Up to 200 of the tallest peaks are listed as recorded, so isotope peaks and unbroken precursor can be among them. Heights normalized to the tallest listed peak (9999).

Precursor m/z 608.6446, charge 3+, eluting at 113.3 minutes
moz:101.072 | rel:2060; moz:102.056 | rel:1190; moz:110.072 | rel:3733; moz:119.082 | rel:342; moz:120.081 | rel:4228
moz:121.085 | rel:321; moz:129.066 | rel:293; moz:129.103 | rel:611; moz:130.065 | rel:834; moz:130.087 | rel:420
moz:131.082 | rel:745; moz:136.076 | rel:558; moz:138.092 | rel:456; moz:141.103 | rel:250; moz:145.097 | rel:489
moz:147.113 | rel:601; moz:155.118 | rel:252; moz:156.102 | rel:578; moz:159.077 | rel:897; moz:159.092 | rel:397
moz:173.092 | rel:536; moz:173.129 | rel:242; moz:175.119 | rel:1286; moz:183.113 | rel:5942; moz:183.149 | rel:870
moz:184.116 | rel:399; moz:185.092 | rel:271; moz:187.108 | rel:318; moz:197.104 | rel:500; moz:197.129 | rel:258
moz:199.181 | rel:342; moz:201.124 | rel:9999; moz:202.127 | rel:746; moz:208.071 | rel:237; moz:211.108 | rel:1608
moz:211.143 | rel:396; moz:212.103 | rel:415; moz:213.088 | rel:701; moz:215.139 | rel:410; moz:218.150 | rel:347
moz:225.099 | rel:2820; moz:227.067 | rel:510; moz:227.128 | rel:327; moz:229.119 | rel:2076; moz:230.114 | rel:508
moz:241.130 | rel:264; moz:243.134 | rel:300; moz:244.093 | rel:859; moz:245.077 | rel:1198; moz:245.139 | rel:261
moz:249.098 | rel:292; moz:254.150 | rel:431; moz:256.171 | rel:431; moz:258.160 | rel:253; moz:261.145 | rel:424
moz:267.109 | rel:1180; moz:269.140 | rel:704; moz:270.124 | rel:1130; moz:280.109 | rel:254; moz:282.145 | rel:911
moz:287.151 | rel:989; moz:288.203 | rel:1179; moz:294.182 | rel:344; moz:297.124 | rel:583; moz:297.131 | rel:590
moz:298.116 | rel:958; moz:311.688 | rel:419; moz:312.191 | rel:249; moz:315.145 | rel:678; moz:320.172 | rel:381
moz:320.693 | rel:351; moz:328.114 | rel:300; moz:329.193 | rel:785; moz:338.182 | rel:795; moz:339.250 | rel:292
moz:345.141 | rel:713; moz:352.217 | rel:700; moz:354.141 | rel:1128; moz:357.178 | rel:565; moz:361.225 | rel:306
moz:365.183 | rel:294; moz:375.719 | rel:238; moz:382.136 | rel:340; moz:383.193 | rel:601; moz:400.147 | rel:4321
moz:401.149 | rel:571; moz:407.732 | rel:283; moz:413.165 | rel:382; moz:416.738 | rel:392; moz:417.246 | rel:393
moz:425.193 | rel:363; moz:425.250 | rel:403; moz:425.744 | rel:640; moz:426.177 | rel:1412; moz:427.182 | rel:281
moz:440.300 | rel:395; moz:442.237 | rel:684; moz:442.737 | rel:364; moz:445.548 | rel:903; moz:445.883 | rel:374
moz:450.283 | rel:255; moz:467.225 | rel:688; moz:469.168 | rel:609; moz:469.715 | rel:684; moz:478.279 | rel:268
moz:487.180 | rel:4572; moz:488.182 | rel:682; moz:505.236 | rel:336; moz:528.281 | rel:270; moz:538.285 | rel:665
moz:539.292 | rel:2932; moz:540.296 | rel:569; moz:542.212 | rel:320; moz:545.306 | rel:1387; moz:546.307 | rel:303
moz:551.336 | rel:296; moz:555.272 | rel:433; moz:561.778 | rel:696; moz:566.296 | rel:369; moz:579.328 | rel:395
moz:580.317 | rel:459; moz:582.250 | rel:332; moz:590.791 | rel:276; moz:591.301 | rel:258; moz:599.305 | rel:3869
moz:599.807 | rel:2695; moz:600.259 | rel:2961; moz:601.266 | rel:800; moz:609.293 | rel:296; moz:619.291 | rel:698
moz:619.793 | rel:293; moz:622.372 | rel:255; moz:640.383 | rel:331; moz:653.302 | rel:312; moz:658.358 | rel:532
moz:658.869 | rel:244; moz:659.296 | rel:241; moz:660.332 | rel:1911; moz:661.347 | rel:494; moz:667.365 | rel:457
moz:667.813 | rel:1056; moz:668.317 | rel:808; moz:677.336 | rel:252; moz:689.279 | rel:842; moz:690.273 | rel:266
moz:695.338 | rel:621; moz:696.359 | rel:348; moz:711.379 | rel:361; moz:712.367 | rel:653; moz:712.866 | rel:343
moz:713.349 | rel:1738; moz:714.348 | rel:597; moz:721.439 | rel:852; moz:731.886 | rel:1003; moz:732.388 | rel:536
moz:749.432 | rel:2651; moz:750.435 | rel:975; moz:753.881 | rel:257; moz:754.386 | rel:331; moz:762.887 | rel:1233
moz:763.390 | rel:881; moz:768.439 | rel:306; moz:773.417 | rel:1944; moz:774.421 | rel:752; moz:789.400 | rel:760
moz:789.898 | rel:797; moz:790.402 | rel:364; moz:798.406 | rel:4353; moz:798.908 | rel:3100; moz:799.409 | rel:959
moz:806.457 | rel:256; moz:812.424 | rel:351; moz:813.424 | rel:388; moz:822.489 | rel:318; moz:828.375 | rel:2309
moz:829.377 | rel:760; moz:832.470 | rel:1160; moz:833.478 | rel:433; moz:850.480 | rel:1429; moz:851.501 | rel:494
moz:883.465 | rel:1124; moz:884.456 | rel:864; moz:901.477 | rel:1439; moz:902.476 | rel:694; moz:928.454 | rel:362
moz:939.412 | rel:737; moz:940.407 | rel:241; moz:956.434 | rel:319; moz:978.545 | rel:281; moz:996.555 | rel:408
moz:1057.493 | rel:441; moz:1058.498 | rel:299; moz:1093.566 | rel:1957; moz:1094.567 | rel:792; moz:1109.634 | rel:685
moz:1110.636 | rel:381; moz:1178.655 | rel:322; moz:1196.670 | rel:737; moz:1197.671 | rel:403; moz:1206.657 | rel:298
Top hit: EVATRPLTQDLLSHED
Confidence: 99%
Could also be: none
PTMs: none | Formula: C77H126N22O29 | Precursor error: +3.2 ppm | Explained intensity: 52% | Bond coverage: 9 of 15 | From protein: Villin-1 (VIL1, P09327) | Location: 269-284 | Observed mass: 1822.912 Da | Order not fixed by the main ion series: E1-V2, R5-T8, H14-D16
Fragment assignments:
- imm(Q), 101.07
- a1, 102.06
- imm(H), 110.07
- int AT-CO, 145.10
- int AT, 173.09
- int PL-CO, 183.15
- int SH-CO, 197.10
- int LT-H2O, 197.13
- a2, 201.12
- a2 13C, 202.13
- b2-H2O, 211.11
- int PL, 211.14
- int TQ-H2O, 212.10
- int LT, 215.14
- int SH, 225.10
- b2, 229.12
- int TQ, 230.11
- y4²⁺, 244.09
- y2-H2O, 245.08
- int HE-H2O, 249.10
- int HE, 267.11
- b3-H2O, 282.15
- int PLT-H2O, 294.18
- int PLT, 312.19
- int LSH-H2O, 320.17
- int ATR, 329.19
- int LSH, 338.18
- int TQD, 345.14
- int SHE, 354.14
- y6²⁺, 357.18
- y3-H2O, 382.14
- b4-H2O, 383.19
- y3, 400.15
- y3 13C, 401.15
- b8-H2O²⁺, 425.74
- int LSHE, 467.23
- y4-H2O, 469.17
- y8-H2O²⁺, 469.72
- y4, 487.18
- y4 13C, 488.18
- b5-H2O, 539.29
- b5-H2O 13C, 540.30
- y5-H2O, 582.25
- y5, 600.26
- y5 13C, 601.27
- y6-H2O, 695.34
- y12²⁺, 712.37
- y12²⁺ 13C, 712.87
- y6, 713.35
- y6 13C, 714.35
- b7-H2O, 749.43
- b7-H2O 13C, 750.44
- y13-H2O²⁺, 753.88
- y13-H2O²⁺ 13C, 754.39
- y13²⁺, 762.89
- y13²⁺ 13C, 763.39
- y14-H2O²⁺, 789.40
- y14-H2O²⁺ 13C, 789.90
- y14-H2O²⁺ 13C2, 790.40
- y14²⁺, 798.41
- y14²⁺ 13C, 798.91
- y14²⁺ 13C2, 799.41
- y7, 828.38
- y7 13C, 829.38
- b8-H2O, 850.48
- y8-NH3, 939.41
- y8-NH3 13C, 940.41
- y8, 956.43
- b9-H2O, 978.55
- b9, 996.56
- b10-H2O, 1093.57
- b10-H2O 13C, 1094.57
- b11-H2O, 1206.66
Probable co-eluting peptide: SAEDSFTGFVR [z=2] - b2 159.08, y1 175.12, y4 478.28, y5 579.33, y7 813.42, y8 928.45, y9 1057.49

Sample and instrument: Source organism: Homo sapiens. Recorded for this sample: material: colorectal tissue, microdissected cells (FFPE); clinical group: adenoma. Fragmented using HCD.